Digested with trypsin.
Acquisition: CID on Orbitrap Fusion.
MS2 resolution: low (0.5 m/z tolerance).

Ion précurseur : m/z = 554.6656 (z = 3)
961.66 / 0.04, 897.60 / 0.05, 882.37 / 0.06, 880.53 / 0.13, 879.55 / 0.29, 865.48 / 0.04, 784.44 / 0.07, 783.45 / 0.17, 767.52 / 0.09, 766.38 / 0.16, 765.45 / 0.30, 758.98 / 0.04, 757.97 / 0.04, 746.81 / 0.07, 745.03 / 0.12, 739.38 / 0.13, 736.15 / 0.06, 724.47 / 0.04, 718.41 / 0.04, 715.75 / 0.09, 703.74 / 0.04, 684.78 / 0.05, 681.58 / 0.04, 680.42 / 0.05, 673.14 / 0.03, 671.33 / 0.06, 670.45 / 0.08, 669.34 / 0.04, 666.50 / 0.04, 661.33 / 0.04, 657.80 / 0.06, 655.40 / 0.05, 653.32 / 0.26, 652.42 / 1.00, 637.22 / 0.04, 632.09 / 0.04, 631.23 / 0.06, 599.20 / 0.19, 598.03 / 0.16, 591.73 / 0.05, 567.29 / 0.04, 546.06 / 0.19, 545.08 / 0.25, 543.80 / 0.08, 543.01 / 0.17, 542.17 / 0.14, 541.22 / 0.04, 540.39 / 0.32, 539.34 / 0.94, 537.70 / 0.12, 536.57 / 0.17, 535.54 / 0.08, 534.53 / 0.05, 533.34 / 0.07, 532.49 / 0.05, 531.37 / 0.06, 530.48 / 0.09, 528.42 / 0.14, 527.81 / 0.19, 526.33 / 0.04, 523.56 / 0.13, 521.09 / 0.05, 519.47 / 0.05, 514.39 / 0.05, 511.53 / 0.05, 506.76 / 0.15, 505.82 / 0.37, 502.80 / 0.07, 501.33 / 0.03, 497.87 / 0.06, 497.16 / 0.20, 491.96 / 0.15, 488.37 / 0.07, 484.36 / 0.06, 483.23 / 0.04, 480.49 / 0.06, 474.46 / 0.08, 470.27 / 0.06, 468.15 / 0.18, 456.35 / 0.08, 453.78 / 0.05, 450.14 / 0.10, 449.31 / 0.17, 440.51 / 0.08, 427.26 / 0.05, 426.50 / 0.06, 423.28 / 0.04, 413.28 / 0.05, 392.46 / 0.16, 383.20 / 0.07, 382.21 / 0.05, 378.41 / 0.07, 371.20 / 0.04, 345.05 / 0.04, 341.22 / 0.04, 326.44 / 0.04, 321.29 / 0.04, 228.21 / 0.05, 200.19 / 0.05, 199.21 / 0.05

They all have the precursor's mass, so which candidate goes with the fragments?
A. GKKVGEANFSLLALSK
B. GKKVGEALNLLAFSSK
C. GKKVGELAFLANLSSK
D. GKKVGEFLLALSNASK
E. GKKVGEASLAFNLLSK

Candidate B. Matched ions (b and y): 11 for A, 24 for B, 12 for C, 8 for D and 9 for E.

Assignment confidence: almost certain, 99%
Assignments:
y3	321.29
y4	468.15
y5	539.34
y6	652.42
y7	765.45
y8	879.55
y14++	739.38
b4	413.28
b5	470.27
b6	599.20
b7	670.45
b8	783.45
b8++	392.46
b9	897.60
b9++	449.31
b10++	505.82
b12++	598.03
y5 M+1	540.39
y6 M+1	653.32
y7 M+1	766.38
b8 M+1	784.44
y8 M+1	880.53